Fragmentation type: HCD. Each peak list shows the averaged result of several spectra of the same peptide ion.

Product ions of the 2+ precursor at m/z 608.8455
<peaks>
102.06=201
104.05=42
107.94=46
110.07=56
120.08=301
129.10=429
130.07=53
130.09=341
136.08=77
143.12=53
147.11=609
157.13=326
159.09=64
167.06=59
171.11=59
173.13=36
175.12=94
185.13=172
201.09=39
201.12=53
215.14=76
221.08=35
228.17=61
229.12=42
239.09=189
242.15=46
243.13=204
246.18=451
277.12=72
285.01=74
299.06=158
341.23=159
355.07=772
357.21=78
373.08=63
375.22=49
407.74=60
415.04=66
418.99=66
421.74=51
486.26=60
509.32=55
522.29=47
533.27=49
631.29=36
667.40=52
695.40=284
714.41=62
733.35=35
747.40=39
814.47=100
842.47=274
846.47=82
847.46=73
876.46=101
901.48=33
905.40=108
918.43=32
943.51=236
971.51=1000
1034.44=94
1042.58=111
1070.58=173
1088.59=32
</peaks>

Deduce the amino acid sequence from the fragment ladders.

Charge 2+ and m/z 608.8455 put the neutral mass of the precursor at 1215.676 Da.

y-ion series, C-terminus onward, starting at 19.018 (water plus a proton):
y1 147.11: +128.09 = K
y2 246.18: +99.07 = V
y3 375.22: +129.04 = E
y4 522.29: +147.07 = F
y? 876.46: +354.17 = a gap, left open
Going from the last y ion to the whole peptide (MH+): 340.22 = a gap, left open

b ladder, starting at 1.007 for a proton, read from the N-terminus:
b2 185.13: +184.12 = a gap consistent with A + L/I
b3 341.23: +156.10 = R
b5 509.32: +168.09 = a gap consistent with A + P
b6 695.40: +186.08 = W
b7 842.47: +147.07 = F
b8 971.51: +129.04 = E
b9 1070.58: +99.07 = V
The whole peptide (MH+ - H2O) lies 128.09 above the last b ion, matching K

Reading, N- to C-terminus: <184.12>R<168.09>WFEVK (unresolved stretches are given as masses).

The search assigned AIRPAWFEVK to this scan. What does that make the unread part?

184.12: AI, 184.121 by calculation
168.09: PA, 168.090 by calculation
The peptide's calculated mass is 1215.676 Da.

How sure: secure, 99%
Ion assignments:
- imm E, 102.06
- imm F, 120.08
- y1-H2O, 129.10
- y1-NH3, 130.09
- y1, 147.11
- a2, 157.13
- imm W, 159.09
- b2, 185.13
- internal-EV-CO, 201.12
- y2-H2O, 228.17
- internal-EV, 229.12
- y2, 246.18
- internal-FE, 277.12
- b3, 341.23
- y3-H2O, 357.21
- y3, 375.22
- b7^2, 421.74
- b8^2, 486.26
- b5, 509.32
- y4, 522.29
- internal-PAWFE, 631.29
- a6, 667.40
- b6, 695.40
- a7, 814.47
- b7, 842.47
- y7, 876.46
- a8, 943.51
- b8, 971.51
- a9, 1042.58
- b9, 1070.58